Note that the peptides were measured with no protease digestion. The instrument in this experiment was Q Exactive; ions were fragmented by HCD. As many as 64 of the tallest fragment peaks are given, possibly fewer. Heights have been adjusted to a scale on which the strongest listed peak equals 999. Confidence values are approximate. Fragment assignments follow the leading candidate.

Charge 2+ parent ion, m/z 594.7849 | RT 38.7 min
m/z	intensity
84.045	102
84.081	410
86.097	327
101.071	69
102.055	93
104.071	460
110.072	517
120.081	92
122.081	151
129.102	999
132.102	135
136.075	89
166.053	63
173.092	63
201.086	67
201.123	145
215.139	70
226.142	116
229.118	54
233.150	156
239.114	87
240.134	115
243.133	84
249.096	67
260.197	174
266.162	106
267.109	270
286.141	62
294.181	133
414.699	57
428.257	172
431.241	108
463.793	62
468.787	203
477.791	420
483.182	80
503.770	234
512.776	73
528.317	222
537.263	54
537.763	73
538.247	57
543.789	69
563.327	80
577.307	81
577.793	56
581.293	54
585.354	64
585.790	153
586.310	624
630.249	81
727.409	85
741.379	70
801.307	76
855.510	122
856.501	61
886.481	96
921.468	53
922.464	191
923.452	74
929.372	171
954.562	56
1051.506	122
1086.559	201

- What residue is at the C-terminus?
  L/I (leucine or isoleucine).

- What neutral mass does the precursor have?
  Applying (m/z − 1.00728) × 2 yields 1187.555 Da.

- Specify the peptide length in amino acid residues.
  10 residues.

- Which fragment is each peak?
  132.102 [y1 +L] | 260.197 [y2 +K] | 922.464 [y8] | 1051.506 [y9 +E] | 267.109 [b2 +HE] | 483.182 [b4 +TD] | 630.249 [b5 +F] | 801.307 [b7 +NG] | 929.372 [b8 +Q] | 249.096 [b2-18] | 239.114 [a2] | 84.045 [immonium E-18] | 84.081 [immonium K-17] | 86.097 [immonium L/I] | 101.071 [immonium Q] | 102.055 [immonium E] | 110.072 [immonium H] | 120.081 [immonium F]

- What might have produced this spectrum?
  1. HETDFNGQKL [99%]

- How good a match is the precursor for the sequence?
  The m/z should be 594.7858 in theory, so the error is -1.6 ppm.

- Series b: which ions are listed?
  b2, b4, b5, b7 and b8.